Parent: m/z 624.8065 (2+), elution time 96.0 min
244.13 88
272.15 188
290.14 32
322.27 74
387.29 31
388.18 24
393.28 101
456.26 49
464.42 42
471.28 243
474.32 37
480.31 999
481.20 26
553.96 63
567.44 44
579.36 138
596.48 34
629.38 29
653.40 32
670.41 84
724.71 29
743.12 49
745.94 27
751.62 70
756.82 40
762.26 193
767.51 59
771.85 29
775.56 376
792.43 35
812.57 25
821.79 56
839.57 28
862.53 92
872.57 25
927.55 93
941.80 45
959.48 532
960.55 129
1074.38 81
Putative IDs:
  [+27.9949]-NFPSPVDAAFR [85%]
Formula: C57H81N15O17; Monoisotopic mass: 1247.5935 Da; Mass error: +4.0 ppm; Cleavages seen: 8 of 10; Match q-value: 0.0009; Observed mass: 1247.598 Da; Stretches of unproven order: P5-V6, F10-R11
Fragment annotation: 272.15 b2-H2O; 322.27 y2; 387.29 b3; 393.28 y3; 456.26 b4-H2O; 464.42 y4; 471.28 y9-H2O 2+; 474.32 b4; 480.31 y9 2+; 553.96 y10 2+; 579.36 y5; 653.40 b6-NH3; 670.41 b6; 767.51 b7-H2O; 775.56 y7; 839.57 b8-NH3; 862.53 y8; 927.55 b9; 959.48 y9; 960.55 y9 13C

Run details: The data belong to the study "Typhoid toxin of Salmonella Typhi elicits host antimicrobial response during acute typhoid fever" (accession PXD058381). The origin of the sample is Homo sapiens. Conditions of this sample: material: blood plasma, immunodepleted of 14 abundant proteins. Enzymatic digestion was performed using trypsin. Peptides were fragmented with CID and the spectra were recorded on LTQ Orbitrap Elite. Low-resolution MS/MS; allow 0.5 m/z on fragment masses.